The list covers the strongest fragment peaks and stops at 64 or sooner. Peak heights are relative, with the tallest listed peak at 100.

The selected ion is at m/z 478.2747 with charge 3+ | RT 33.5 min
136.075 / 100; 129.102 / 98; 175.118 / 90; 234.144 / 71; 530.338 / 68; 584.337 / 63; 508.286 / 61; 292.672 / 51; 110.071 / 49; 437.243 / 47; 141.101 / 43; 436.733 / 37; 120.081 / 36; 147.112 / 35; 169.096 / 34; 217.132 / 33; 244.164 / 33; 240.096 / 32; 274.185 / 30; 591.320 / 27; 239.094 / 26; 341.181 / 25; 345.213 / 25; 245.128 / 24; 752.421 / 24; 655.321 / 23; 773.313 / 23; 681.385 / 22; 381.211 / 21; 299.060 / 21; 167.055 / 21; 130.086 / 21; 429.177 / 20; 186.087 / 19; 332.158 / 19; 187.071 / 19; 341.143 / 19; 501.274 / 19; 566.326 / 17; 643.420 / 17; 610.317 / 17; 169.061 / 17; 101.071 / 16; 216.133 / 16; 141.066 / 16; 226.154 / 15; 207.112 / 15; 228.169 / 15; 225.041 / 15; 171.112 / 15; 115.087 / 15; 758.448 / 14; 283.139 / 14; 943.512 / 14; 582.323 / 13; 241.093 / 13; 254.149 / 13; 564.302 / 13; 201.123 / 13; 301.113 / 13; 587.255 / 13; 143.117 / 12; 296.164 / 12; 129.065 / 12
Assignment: VKIPDGAPAPAATPK, probable
Mods: none
Chemical formula: C65H109N17O19
Calculated monoisotopic mass: 1431.8086 Da
Precursor mass error: -4.4 ppm
Intensity explained: 24%
Source protein: Ribosomal silencing factor RsfS (rsfS, A0A0K2G977)
Taxon: Nitrospira moscoviensis
Peak labels:
- y1-H2O, 129.102
- y6, 584.337
- y6++, 292.672
- y1, 147.112
- y2, 244.164
- y3, 345.213
- y8, 752.421
- b7, 681.385
- b8-NH3++, 381.211
- y1-NH3, 130.086
- y6-H2O, 566.326
- y2-H2O, 226.154
- b2, 228.169

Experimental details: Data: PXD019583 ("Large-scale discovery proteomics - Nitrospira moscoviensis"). Sample: Nitrospira moscoviensis. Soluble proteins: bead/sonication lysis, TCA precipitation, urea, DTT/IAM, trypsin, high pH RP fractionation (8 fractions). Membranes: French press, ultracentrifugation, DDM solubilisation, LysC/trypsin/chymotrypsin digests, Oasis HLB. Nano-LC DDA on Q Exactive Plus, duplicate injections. Conditions of this sample: run type: fraction series; strain: M-1; genome: NZ_CP011801.1; material: cells; medium: NOB mineral salts medium with nitrite; setting: membrane bioreactor, steady state; extract: soluble protein fraction, high pH reversed-phase fractionated; fraction: high pH fraction 3. Digestion of the proteins employed trypsin.